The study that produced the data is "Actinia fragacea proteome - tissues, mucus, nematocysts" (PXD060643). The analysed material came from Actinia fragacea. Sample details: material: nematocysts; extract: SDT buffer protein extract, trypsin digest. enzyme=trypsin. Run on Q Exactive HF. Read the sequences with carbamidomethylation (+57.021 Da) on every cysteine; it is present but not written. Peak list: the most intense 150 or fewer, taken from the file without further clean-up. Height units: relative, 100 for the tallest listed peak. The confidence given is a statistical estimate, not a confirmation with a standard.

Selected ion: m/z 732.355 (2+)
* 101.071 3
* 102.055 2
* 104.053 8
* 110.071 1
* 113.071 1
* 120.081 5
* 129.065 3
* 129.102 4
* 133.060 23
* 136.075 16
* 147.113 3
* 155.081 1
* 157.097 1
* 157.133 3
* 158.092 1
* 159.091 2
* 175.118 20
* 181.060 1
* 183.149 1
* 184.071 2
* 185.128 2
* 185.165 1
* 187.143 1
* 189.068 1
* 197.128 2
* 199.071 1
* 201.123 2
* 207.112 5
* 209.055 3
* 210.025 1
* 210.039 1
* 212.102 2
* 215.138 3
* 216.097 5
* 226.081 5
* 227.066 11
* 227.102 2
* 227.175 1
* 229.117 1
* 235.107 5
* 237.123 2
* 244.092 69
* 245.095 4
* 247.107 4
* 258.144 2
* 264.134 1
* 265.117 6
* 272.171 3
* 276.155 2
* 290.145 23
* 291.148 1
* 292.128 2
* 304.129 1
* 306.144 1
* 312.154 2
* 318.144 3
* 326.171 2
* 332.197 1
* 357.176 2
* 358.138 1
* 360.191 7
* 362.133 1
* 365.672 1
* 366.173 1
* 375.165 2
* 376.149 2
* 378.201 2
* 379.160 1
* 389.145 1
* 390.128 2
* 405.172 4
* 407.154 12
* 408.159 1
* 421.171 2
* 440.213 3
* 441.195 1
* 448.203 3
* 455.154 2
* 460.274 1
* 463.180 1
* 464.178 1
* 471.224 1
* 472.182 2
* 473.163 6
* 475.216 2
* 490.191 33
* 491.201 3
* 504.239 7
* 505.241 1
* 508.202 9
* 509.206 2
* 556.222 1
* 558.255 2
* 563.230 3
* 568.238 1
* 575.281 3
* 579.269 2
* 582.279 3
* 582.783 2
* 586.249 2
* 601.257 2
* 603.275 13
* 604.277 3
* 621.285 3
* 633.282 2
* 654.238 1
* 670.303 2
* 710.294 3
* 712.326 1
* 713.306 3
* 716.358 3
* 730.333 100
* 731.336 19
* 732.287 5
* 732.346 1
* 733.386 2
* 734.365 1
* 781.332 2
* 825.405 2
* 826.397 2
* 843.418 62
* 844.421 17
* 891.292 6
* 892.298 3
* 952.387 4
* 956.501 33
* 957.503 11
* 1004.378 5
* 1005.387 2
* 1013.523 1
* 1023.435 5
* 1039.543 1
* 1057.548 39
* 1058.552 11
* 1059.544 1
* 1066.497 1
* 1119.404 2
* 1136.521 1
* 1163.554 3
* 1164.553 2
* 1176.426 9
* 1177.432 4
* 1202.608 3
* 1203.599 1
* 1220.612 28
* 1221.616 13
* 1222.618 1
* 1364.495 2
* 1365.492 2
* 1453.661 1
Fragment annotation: 175.12 y_1; 290.15 y_2; 405.17 y_3; 504.24 y_4; 633.28 y_5; 730.33 y_6; 365.67 y_6++; 843.42 y_7; 956.50 y_8; 1057.55 y_9; 1220.61 y_10; 244.09 b_2; 407.15 b_3; 508.20 b_4; 621.29 b_5; 734.37 b_6; 158.09 y_1-NH3; 712.33 y_6-H2O; 713.31 y_6-NH3; 825.41 y_7-H2O; 826.40 y_7-NH3; 1039.54 y_9-H2O; 1202.61 y_10-H2O; 226.08 b_2-H2O; 227.07 b_2-NH3; 389.15 b_3-H2O; 390.13 b_3-NH3; 490.19 b_4-H2O; 603.28 b_5-H2O; 716.36 b_6-H2O; 216.10 a_2; 379.16 a_3; 732.35 parent++; 187.14 internal TI-CO; 197.13 internal TI-H2O; 201.12 internal EV-CO; 215.14 internal TI; 227.10 internal PE; 227.18 internal IL; 229.12 internal EV; 237.12 internal YT-CO; 247.11 internal YT-H2O; 264.13 internal QY-CO; 265.12 internal YT; 292.13 internal QY; 326.17 internal PEV; 360.19 internal YTI-H2O; 378.20 internal YTI; 441.20 internal PEVD; 556.22 internal PEVDD; 101.07 imm. Q; 102.06 imm. E; 136.08 imm. Y; 245.10 b_2 iso1; 291.15 y_2 iso1; 366.17 y_6++ iso1; 408.16 b_3 iso1; 505.24 y_4 iso1; 509.21 b_4 iso1; 604.28 b_5-H2O iso1; 731.34 y_6 iso1; 844.42 y_7 iso1; 957.50 y_8 iso1; 1058.55 y_9 iso1; 1221.62 y_10 iso1; 1222.62 y_10 iso2
Putative peptide: DQYTILPEVDDR (confidence 99%)
Modified residues: none
Molecular formula: C63H98N16O24
Share of listed intensity explained: 74%
Backbone bonds with an ion: 10 of 11
Source protein: Uricase (LOC116298613, A0A6P8I6M1)
Observed mass: 1462.695 Da
Residues whose order the peaks leave open: D1-Q2
Probable second peptide in the scan: AYASTSYPGYLAGNAFDGDEK/3 at m/z 733.00, with 147.11 y_1; 235.11 b_2; 276.16 y_2; 306.14 b_3; 448.20 y_4; 563.23 y_5; 710.29 y_6; 781.33 y_7; 1023.44 y_10; 1136.52 y_11; 1453.66 y_14